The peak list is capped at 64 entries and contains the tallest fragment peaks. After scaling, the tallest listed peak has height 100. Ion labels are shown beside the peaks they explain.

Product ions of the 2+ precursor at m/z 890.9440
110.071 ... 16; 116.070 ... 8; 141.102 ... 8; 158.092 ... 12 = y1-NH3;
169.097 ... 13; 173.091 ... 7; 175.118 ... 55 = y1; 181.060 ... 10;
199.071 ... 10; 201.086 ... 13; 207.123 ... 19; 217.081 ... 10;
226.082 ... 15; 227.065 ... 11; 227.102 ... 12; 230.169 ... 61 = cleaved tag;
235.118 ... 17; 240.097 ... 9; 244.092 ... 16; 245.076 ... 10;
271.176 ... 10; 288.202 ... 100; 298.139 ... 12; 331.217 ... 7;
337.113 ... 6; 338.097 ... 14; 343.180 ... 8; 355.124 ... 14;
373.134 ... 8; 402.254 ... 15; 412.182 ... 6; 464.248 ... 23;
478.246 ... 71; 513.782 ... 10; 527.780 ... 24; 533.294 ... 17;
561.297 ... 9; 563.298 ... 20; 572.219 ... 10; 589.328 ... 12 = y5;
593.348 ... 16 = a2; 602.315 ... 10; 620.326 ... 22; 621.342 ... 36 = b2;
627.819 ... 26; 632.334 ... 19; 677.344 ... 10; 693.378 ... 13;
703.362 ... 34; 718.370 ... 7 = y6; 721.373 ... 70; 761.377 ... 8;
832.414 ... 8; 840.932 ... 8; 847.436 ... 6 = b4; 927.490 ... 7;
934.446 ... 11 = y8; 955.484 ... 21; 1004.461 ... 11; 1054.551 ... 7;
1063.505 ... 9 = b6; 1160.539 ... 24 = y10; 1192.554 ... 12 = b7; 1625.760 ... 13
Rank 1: (+229.16)-YK(+100.02)PESEELTAER
Confidence: low

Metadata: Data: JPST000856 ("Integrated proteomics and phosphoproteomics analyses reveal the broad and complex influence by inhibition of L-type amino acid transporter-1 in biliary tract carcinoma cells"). Material from Homo sapiens was analysed. The sample: strain: HuCCT1; material: biliary tract cancer cells; extract: whole proteome. The sample was digested using trypsin. Analysis was carried out on Q Exactive.